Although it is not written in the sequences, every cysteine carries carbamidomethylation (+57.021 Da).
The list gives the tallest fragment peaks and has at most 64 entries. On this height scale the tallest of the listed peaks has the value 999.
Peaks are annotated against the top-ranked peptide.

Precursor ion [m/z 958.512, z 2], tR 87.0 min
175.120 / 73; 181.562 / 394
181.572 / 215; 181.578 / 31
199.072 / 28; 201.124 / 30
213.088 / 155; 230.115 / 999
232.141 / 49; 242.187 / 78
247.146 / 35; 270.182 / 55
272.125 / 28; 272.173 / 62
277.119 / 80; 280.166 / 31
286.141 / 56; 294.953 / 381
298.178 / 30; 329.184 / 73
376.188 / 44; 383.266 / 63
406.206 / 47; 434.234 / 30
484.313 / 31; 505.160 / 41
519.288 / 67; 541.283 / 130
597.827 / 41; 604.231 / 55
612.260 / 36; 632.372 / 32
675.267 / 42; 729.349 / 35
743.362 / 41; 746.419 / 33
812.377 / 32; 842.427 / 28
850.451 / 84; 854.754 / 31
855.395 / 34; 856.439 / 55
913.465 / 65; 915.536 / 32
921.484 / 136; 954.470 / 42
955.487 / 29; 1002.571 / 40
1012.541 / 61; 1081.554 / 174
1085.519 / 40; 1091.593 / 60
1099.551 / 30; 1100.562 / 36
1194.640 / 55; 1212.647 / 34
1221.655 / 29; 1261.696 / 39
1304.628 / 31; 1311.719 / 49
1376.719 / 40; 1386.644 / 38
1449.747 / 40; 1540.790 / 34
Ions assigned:
- internal-SL, 201.124
- y(2)-NH3+, 213.088
- y(2)+, 230.115
- a(2)+, 242.187
- internal-VF, 247.146
- b(2)+, 270.182
- internal-FE, 277.119
- internal-EGV, 286.141
- y(3)+, 329.184
- internal-VFE, 376.188
- b(3)+, 383.266
- b(4)+, 484.313
- b(11)-H2O++, 541.283
- b(12)-H2O++, 597.827
- b(8)+, 856.439
- b(9)+, 913.465
- b(10)+, 1012.541
- b(11)-H2O+, 1081.554
- b(11)+, 1099.551
- b(11)+ iso1, 1100.562
- b(12)-H2O+, 1194.640
- b(12)+, 1212.647
- y(12)+, 1304.628
- b(13)+, 1311.719
Call: K[Acetyl]VITAGDEGVSLVFEVPN
Match probability: 0.98
Modifications: acetylation on K1
Elemental formula: C86H138N20O29
Explained intensity: 49%
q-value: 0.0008
Taxon: Saccharomyces cerevisiae
Neutral mass: 1915.009 Da

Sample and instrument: The biological source of the sample is Saccharomyces cerevisiae. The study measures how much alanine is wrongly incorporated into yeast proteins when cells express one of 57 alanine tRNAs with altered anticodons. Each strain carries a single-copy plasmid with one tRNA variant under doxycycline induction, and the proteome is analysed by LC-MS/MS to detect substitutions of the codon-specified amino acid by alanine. Sample conditions: material: cells; medium: medium lacking leucine and uracil. Proteins were digested with trypsin. Recorded with HCD fragmentation (instrument: Orbitrap Eclipse).